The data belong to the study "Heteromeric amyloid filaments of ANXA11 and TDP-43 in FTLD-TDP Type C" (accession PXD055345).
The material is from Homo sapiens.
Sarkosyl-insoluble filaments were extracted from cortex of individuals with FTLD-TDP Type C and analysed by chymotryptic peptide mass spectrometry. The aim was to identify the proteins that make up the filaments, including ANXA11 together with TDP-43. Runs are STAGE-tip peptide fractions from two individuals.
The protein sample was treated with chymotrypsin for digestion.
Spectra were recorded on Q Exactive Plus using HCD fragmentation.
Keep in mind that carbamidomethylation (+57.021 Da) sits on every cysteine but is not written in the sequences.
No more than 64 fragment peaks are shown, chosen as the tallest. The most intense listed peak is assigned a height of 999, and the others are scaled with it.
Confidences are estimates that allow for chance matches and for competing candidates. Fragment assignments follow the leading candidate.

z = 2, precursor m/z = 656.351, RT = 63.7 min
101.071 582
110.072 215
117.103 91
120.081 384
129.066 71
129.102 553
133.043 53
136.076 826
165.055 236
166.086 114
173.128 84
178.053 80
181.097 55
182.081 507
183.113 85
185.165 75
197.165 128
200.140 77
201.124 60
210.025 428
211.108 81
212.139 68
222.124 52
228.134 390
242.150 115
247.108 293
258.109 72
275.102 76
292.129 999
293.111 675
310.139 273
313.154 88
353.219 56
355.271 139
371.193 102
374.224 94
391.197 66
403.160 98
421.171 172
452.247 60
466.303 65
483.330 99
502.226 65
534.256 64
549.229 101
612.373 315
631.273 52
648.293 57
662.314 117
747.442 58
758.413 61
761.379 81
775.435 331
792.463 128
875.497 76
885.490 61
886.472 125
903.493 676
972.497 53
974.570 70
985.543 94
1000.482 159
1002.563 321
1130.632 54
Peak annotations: 182.08 [y1], 310.14 [y2], 355.27 [b3], 483.33 [b4], 612.37 [b5], 775.44 [b6], 903.49 [b7], 452.25 [b7²⁺], 1002.56 [b8], 1130.63 [b9], 292.13 [y2-H2O], 293.11 [y2-NH3], 391.20 [y3-H2O], 466.30 [b4-NH3], 758.41 [b6-NH3], 885.49 [b7-H2O], 886.47 [b7-NH3], 985.54 [b8-NH3], 747.44 [a6], 875.50 [a7], 974.57 [a8], 371.19 [int. LQE], 403.16 [int. QEY-H2O], 421.17 [int. QEY], 534.26 [int. LQEY], 549.23 [int. QEYQ], 101.07 [Q immonium], 136.08 [Y immonium]
Candidates, best first: {"KILQEYQVQY": "99%"}
Modifications: none
Molecular formula: C61H94N14O18
Theoretical neutral mass: 1310.6871 Da
Explained intensity: 59%
Source protein: Glutaminase kidney isoform, mitochondrial (GLS, O94925)
Residues: 637-646
Organism: Homo sapiens